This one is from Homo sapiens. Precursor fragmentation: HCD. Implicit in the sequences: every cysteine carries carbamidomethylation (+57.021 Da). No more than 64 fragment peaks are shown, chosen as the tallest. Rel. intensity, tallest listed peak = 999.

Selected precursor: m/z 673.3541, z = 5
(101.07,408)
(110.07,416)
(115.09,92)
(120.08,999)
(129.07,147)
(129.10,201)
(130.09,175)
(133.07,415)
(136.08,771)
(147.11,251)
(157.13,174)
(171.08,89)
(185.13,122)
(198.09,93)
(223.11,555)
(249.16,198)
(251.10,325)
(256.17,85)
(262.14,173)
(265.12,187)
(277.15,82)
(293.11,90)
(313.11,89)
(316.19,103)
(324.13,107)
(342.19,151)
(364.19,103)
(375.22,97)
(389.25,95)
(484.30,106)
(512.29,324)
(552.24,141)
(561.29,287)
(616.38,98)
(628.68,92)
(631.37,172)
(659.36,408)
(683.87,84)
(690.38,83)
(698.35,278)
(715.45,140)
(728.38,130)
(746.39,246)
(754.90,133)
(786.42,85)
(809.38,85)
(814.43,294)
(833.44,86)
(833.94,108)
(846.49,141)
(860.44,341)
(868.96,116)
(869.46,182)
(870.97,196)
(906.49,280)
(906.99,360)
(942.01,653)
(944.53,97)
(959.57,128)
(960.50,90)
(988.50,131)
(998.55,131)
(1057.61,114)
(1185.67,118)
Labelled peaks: 101.07 -> a2, 110.07 -> Imm-H, 120.08 -> Imm-F, 129.07 -> b2, 129.10 -> y1-H2O, 130.09 -> y1-NH3, 136.08 -> Imm-Y, 147.11 -> y1, 157.13 -> int IA-CO, 185.13 -> int IA, 223.11 -> int SY-CO, 249.16 -> int YI-CO, 251.10 -> int SY, 256.17 -> int IAA, 262.14 -> y2, 277.15 -> int YI, 324.13 -> int HGE, 342.19 -> b4, 364.19 -> int SYI, 375.22 -> y3, 484.30 -> a6, 512.29 -> b6, 561.29 -> y5, 631.37 -> a7, 659.36 -> b7, 698.35 -> y6, 728.38 -> b8-H2O, 746.39 -> b8, 809.38 -> y7-NH3, 814.43 -> y14^2+, 860.44 -> b9, 870.97 -> y15^2+, 906.49 -> y16^2+, 906.99 -> y16^2+ isotope, 942.01 -> y17^2+, 960.50 -> a10, 988.50 -> b10, 998.55 -> y18^2+
Match: GAGRVAFSNQQSYIAAISARFVQLQHGEIDK picked at isotope +1
Certainty: 0.90
Also possible: n/a
PTMs: none
Monoisotopic mass: 3360.7327 Da
Intensity explained: 76%
Cleavages seen: 17 of 30
From protein: Cytoplasmic polyadenylation element-binding protein 4 (CPEB4, Q17RY0)
Residues: 623-653
Organism: Homo sapiens
Precursor neutral mass: 3361.734 Da (M+1 peak)